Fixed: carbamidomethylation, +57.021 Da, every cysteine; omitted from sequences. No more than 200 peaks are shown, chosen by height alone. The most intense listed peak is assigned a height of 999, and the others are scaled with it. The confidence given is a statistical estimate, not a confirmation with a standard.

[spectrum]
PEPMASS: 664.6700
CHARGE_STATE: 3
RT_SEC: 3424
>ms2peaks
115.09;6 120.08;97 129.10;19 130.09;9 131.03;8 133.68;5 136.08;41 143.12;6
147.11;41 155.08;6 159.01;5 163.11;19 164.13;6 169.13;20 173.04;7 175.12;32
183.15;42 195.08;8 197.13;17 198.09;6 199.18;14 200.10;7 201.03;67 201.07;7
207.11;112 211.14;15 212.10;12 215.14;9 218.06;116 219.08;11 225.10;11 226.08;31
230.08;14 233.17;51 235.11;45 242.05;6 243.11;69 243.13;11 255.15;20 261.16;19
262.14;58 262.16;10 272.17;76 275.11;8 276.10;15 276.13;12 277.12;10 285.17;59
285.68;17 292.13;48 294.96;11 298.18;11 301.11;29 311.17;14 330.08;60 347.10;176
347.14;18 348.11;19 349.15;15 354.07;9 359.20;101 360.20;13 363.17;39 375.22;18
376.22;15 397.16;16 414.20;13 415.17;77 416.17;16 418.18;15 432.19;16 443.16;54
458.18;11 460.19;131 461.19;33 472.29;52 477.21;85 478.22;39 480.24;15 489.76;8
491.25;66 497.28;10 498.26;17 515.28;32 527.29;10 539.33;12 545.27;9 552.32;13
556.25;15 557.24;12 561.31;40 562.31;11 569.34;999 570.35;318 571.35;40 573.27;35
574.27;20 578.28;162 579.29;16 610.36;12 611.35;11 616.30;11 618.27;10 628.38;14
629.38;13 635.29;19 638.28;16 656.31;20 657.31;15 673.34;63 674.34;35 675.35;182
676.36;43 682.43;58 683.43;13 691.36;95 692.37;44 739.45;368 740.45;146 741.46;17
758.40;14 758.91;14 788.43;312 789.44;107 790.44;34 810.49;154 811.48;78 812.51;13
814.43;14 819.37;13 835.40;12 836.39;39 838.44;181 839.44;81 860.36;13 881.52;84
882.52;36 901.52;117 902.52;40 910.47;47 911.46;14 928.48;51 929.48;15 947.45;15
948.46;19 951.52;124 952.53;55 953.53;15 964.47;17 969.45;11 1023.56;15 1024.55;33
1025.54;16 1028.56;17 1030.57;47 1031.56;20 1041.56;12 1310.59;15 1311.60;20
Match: SFQNPVYQM(+15.99)AAGLPLSPR [99%]
Modified residues: oxidation on M9; Elemental formula: C89H138N24O26S; Theoretical neutral mass: 1990.9935 Da; Source protein: Disabled homolog 2-interacting protein (DAB2IP, Q5VWQ8); Protein positions: 827-844; Organism: Homo sapiens; Neutral mass: 1990.988 Da; Stretches of unproven order: S1-F2
Fragment annotation: 120.08 Imm-F | 136.08 Imm-Y | 169.13 internal PV-CO | 175.12 y1 | 183.15 internal LP-CO | 197.13 internal PV | 200.10 internal AAG | 207.11 a2 | 211.14 internal LP | 212.10 internal NP | 219.08 internal M(+15.99)A | 235.11 b2 | 243.11 internal QN | 255.15 y2-NH3 | 272.17 y2 | 276.10 internal QM(+15.99) | 276.13 internal FQ | 285.17 y5++ | 285.68 y5++ 13C | 292.13 internal YQ | 298.18 internal PLS | 311.17 internal NPV | 347.14 internal QM(+15.99)A | 359.20 y3 | 363.17 b3 | 418.18 internal QM(+15.99)AA | 460.19 b4-NH3 | 461.19 b4-NH3 13C | 472.29 y4 | 477.21 b4 | 478.22 b4 13C | 552.32 y5-NH3 | 556.25 b5-H2O | 557.24 b5-NH3 | 569.34 y5 | 570.35 y5 13C | 571.35 y5 13C2 | 574.27 b5 | 635.29 internal PVYQM(+15.99) | 656.31 b6-NH3 | 657.31 b6-NH3 13C | 673.34 b6 | 674.34 b6 13C | 682.43 y6 | 683.43 y6 13C | 739.45 y7 | 740.45 y7 13C | 741.46 y7 13C2 | 758.40 y14++ | 810.49 y8 | 811.48 y8 13C | 819.37 b7-NH3 | 836.39 b7 | 881.52 y9 | 882.52 y9 13C | 964.47 b8 | 1028.56 y10 | 1310.59 b12 | 1311.60 b12 13C

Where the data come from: The sample was sourced from Homo sapiens. Acquired with HCD fragmentation.